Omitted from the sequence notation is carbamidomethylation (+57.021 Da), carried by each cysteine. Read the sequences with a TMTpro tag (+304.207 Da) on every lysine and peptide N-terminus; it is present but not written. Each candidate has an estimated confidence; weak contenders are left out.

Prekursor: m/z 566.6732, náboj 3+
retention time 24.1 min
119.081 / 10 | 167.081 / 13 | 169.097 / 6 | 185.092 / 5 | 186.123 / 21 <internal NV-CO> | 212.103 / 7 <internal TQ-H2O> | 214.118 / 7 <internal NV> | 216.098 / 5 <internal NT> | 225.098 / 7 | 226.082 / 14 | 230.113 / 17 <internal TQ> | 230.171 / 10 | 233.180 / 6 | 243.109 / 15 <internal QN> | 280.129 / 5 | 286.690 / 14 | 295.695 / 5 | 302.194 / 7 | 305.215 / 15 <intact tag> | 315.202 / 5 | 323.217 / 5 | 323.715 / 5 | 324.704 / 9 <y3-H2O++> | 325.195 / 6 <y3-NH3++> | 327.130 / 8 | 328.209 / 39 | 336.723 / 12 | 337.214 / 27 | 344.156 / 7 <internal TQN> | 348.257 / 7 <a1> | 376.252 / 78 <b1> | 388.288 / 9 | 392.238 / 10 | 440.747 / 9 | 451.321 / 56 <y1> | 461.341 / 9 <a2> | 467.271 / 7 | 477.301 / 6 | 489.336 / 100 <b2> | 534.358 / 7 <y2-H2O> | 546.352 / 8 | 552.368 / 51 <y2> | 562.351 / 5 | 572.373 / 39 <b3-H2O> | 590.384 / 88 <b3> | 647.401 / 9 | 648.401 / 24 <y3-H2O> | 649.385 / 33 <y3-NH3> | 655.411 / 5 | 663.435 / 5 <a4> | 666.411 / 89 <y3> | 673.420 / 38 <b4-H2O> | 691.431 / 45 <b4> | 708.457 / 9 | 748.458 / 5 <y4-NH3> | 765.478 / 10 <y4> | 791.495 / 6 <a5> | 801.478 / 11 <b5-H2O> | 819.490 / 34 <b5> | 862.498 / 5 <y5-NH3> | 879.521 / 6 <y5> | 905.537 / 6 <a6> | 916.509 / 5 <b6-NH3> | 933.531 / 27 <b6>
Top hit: AITTQNVNTK
Estimated probability: 99%
Molecular formula: C61[13C]14H130N16[15N]4O23
Monoisotopic mass: 1696.9969 Da
Matched intensity: 76%
Bonds covered: 9 of 9
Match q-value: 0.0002
Species: Homo sapiens
Measured neutral mass: 1696.998 Da

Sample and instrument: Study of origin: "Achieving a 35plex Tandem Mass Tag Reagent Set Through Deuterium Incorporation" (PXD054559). In terms of species, the sample is from Homo sapiens. The sample: material: cells. Enzyme used for proteolysis: trypsin. Fragmentation by HCD.